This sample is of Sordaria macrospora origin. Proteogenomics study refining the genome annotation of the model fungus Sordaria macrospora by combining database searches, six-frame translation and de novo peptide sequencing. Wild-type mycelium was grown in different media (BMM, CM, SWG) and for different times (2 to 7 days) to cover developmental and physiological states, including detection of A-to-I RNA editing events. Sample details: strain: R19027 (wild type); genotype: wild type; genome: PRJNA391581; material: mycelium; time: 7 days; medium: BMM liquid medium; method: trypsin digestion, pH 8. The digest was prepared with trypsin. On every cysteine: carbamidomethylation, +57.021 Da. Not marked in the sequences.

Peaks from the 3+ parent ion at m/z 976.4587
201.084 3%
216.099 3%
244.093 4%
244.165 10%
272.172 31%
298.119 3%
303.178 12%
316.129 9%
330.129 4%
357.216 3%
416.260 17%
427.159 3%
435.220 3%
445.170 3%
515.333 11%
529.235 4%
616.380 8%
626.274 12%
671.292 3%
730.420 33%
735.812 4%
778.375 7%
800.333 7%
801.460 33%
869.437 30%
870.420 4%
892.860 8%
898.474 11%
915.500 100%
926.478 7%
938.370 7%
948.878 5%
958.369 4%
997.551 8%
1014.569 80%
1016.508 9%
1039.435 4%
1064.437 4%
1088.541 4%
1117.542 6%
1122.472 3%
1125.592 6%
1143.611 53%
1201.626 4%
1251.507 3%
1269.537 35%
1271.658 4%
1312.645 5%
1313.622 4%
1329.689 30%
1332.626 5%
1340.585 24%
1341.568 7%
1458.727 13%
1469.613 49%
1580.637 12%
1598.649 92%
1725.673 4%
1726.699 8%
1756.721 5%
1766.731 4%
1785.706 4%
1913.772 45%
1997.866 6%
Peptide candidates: {"ALGFDHHCTTEAEEWEVNANTVIQR": "90%"}
Calculated mass: 2926.3304 Da
Mass error: +8.1 ppm
Intensity explained: 79%
From protein: Adenosine deaminase domain-containing protein (SMACR_07113, A0A8S8ZWW9)
Location: 164-188
Organism: Sordaria macrospora
Peaks accounted for: 915.50 [y8] | 1598.65 [b14] | 1014.57 [y9] | 1143.61 [y10] | 1469.61 [b13] | 1913.77 [b16] | 1269.54 [b11] | 801.46 [y7] | 730.42 [y6] | 1329.69 [y11] | 1340.59 [b12] | 416.26 [y3] | 1458.73 [y12] | 1580.64 [b14-H2O] | 626.27 [b11-H2O++] | 303.18 [y2] | 898.47 [y8-NH3] | 515.33 [y4] | 316.13 [EW internal] | 997.55 [y9-NH3] | 616.38 [y5] | 892.86 [b15++] | 778.38 [b7] | 1125.59 [y10-H2O] | 1312.65 [y11-NH3] | 330.13 [EAE internal] | 1039.44 [b9] | 1766.73 [b15-H2O] | 445.17 [EEW internal] | 298.12 [EW-H2O internal] | 427.16 [EEW-H2O internal] | 1251.51 [b11-H2O] | 1122.47 [b10-H2O] | 216.10 [NT internal]